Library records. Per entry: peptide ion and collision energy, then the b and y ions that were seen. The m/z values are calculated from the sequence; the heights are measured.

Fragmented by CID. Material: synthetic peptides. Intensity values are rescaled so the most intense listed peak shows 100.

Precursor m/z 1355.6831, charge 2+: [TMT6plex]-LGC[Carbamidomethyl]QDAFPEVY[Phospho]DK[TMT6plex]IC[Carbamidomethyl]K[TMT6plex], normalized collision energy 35
400.28 1 b2
536.31 8 y2
560.31 6 b3
649.39 4 y3
688.36 8 b4
796.91 2 y8++
803.39 100 b5
845.44 3 y9++
874.43 37 b6
918.97 1 y10++
954.49 6 y11++
1006.65 74 y4
1012.00 1 y12++
1021.50 77 b7
1031.49 1 b13++
1088.03 3 b14++
1118.55 3 b8
1121.68 9 y5
1168.05 15 b15++
1184.56 6 y15++
1247.59 20 b9
1364.70 2 y6
1463.77 8 y7
1589.69 3 b11
1592.82 12 y8
1689.87 53 y9
1704.72 26 b12
1836.94 9 y10
1907.97 35 y11

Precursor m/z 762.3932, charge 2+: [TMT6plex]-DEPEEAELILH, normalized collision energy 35
269.16 28 y2
345.20 11 b1
382.24 7 y3
474.24 26 b2
495.33 7 y4
624.37 3 y5
695.41 7 y6
700.34 22 b4
824.45 3 y7
829.38 48 b5
900.41 21 b6
1029.46 93 b7
1050.55 13 y9
1142.54 74 b8
1179.59 3 y10
1255.63 100 b9
1368.71 96 b10

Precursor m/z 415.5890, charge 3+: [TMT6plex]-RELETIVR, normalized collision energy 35
175.12 48 y1
194.14 17 y3++
244.66 39 y4++
258.16 28 b2++
274.19 26 y2
309.18 1 y5++
314.70 9 b3++
365.73 5 y6++
379.22 59 b4++
386.27 3 b1
387.27 29 y3
430.25 34 y7++
486.29 100 b6++
488.32 81 y4
535.82 86 b7++
617.36 19 y5
730.45 14 y6
757.44 1 b4
858.49 5 b5
859.49 5 y7
971.57 8 b6

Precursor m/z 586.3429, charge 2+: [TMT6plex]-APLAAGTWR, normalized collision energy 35
260.14 1 y4++
301.21 66 b1
361.20 5 y2
398.26 5 b2
436.24 2 y8++
462.25 2 y3
511.34 24 b3
519.27 6 y4
582.38 2 b4
590.30 8 y5
653.42 23 b5
661.34 14 y6
710.44 18 b6
774.43 6 y7
811.49 34 b7
871.48 100 y8
997.57 9 b8

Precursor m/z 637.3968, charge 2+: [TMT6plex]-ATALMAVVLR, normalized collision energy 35
288.20 6 y2
301.21 32 b1
344.71 2 y6++
387.27 8 y3
401.25 2 y7++
402.26 19 b2
473.29 29 b3
486.34 11 y4
487.30 3 y9++
557.38 17 y5
586.38 58 b4
688.42 32 y6
717.42 44 b5
788.45 100 b6
801.50 32 y7
872.54 39 y8
887.52 85 b7
973.59 85 y9
986.59 67 b8
1099.67 29 b9

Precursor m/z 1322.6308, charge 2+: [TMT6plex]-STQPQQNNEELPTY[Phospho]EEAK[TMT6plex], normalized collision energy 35
376.28 3 y1
418.25 4 b2
447.31 9 y2
546.31 27 b3
576.36 8 y3
705.40 8 y4
771.42 10 b5
899.48 14 b6
948.43 5 y5
1001.45 2 y14++
1013.52 13 b7
1049.48 14 y6
1127.56 14 b8
1146.53 100 y7
1164.53 2 y17++
1256.61 32 b9
1259.61 51 y8
1385.65 46 b10
1388.65 2 y9
1498.73 75 b11
1517.70 2 y10
1595.79 2 b12
1631.74 8 y11
1696.83 3 b13
1745.78 9 y12
1939.86 2 b14

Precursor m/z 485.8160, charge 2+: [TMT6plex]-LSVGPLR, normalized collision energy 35
175.12 38 y1
271.18 2 y5++
314.69 1 y6++
343.25 28 b1
385.26 7 y3
430.29 26 b2
442.28 18 y4
529.35 30 b3
541.35 13 y5
586.38 100 b4
628.38 62 y6
683.43 6 b5
796.51 60 b6

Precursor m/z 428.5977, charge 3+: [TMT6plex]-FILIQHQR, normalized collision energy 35
175.12 11 y1
220.62 11 y3++
303.18 28 y2
341.19 15 y5++
377.24 6 b1
397.74 9 y6++
440.24 70 y3
454.28 1 y7++
490.32 28 b2
491.31 24 b6++
555.34 16 b7++
568.30 73 y4
603.41 100 b3
681.38 9 y5
716.49 25 b4
794.46 2 y6
844.55 11 b5

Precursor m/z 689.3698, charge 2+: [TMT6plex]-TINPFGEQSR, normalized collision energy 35
262.15 2 y2
331.22 41 b1
390.21 31 y3
444.30 35 b2
467.72 1 y8++
519.25 3 y4
524.26 3 y9++
558.34 100 b3
576.27 16 y5
655.40 8 b4
723.34 9 y6
802.47 37 b5
820.39 94 y7
859.49 18 b6
934.44 63 y8
988.53 49 b7
1047.52 43 y9
1116.59 13 b8
1203.62 15 b9

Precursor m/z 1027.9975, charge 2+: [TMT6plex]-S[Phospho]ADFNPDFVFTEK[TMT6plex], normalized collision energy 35
376.28 13 y1
397.17 5 b1
505.32 7 y2
583.23 22 b3
606.37 14 y3
730.30 13 b4
736.88 2 y10++
753.43 37 y4
844.34 59 b5
852.50 19 y5
941.40 4 b6
999.57 71 y6
1056.42 26 b7
1114.60 5 y7
1203.49 6 b8
1211.65 100 y8
1302.56 12 b9
1325.69 24 y9
1449.63 5 b10
1472.76 53 y10
1587.79 7 y11
1658.83 9 y12
1679.72 2 b12

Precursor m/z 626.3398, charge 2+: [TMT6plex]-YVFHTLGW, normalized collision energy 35
205.10 3 y1
262.12 7 y2
375.20 6 y3
388.72 19 b4++
393.23 2 b1
430.23 82 y7++
439.24 54 b5++
476.25 5 y4
492.30 6 b2
495.78 21 b6++
524.29 100 b7++
613.31 4 y5
639.37 14 b3
760.38 2 y6
776.43 19 b4
859.45 2 y7
877.48 14 b5
990.56 2 b6
1047.58 2 b7

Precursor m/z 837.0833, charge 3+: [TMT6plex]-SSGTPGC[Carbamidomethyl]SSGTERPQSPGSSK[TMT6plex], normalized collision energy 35
317.20 5 b1
352.71 2 y5++
376.28 6 y1
404.23 6 b2
461.26 8 b3
463.31 4 y2
508.78 4 y8++
550.34 4 y3
562.30 33 b4
586.83 26 y9++
607.36 3 y4
651.35 5 y10++
701.88 1 y11++
704.41 32 y5
716.38 3 b6
730.39 6 y12++
747.35 25 b13++
773.90 7 y13++
791.45 14 y6
795.87 5 b14++
817.42 9 y14++
859.90 5 b15++
876.41 4 b7
897.44 5 y15++
903.42 12 b16++
919.50 2 y7
925.95 4 y16++
963.44 3 b8
974.47 100 y17++
980.46 3 b18++
1016.56 34 y8
1023.97 4 b19++
1025.00 8 y18++
1050.47 3 b9
1053.51 19 y19++
1067.49 4 b20++
1097.02 14 y20++
1107.49 1 b10
1172.66 2 y9
1208.54 2 b11
1301.70 1 y10
1337.58 11 b12
1493.69 1 b13
1718.80 1 b15

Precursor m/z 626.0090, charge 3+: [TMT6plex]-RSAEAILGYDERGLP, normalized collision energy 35
229.15 2 y2
237.16 1 b2++
286.18 2 y3
337.20 19 b4++
343.68 3 y6++
372.71 23 b5++
425.21 3 y7++
429.26 23 b6++
442.28 7 y4
453.72 3 y8++
473.30 3 b2
485.80 39 b7++
510.26 10 y9++
514.31 28 b8++
544.34 6 b3
566.80 10 y10++
571.32 54 y5
595.84 18 b9++
602.32 16 y11++
653.35 100 b10++
666.84 4 y12++
673.38 7 b4
686.35 17 y6
702.36 17 y13++
717.87 11 b11++
744.42 11 b5
745.88 6 y14++
795.93 8 b12++
824.44 19 b13++
849.41 13 y7
857.50 22 b6
880.98 58 b14++
906.43 47 y8
970.59 4 b7
1019.52 12 y9
1027.61 3 b8
1132.60 3 y10
1203.64 2 y11
1305.70 2 b10